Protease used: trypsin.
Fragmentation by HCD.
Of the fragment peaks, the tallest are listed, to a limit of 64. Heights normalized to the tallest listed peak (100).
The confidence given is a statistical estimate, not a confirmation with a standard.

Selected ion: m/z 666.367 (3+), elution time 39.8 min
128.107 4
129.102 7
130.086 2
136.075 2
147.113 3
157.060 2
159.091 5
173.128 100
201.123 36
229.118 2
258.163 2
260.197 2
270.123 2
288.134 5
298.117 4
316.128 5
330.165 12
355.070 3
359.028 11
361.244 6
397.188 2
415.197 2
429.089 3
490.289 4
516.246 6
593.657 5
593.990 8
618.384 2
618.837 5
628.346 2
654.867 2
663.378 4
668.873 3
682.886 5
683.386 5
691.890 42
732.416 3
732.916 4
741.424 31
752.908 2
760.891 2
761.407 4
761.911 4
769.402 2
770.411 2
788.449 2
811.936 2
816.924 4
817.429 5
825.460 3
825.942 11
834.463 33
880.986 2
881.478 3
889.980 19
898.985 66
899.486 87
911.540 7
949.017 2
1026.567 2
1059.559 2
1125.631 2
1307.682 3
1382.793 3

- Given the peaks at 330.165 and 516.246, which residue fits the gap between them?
  Gap 186.081: tryptophan (W), residue mass 186.079.

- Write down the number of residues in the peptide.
  The peptide has 17 residues.

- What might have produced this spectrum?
  1. TVEWVGSLVDRHKETLK - 99%

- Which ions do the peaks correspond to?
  {"y1-H2O": 129.102, "y1-NH3": 130.086, "y1": 147.113, "Imm-W": 159.091, "a2": 173.128, "b2": 201.123, "int VE": 229.118, "y2": 260.197, "int EW-CO": 288.134, "int EW-H2O": 298.117, "int EW": 316.128, "b3": 330.165, "y3": 361.244, "int VEW-H2O": 397.188, "int VEW": 415.197, "y4": 490.289, "b4": 516.246, "y5": 618.384, "y11-NH3++": 654.867, "y11++": 663.378, "y12-H2O++": 682.886, "y12-H2O++ isotope": 683.386, "y12++": 691.890, "y13-H2O++": 732.416, "y13-NH3++": 732.916, "y13++": 741.424, "y14-H2O++": 825.460, "y14++": 834.463, "y15-H2O++": 889.980, "y15++": 898.985, "y15++ isotope": 899.486, "y7": 911.540, "y8": 1026.567, "y9": 1125.631}

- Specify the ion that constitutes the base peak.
  For m/z 173.128, the assignment is a2: the first 2 residues (TV), charge 1+, minus CO.

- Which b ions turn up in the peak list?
  b2, b3 and b4.

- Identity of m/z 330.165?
  You are looking at b3 at m/z 330.165, which corresponds to the first 3 residues (TVE), charge 1+.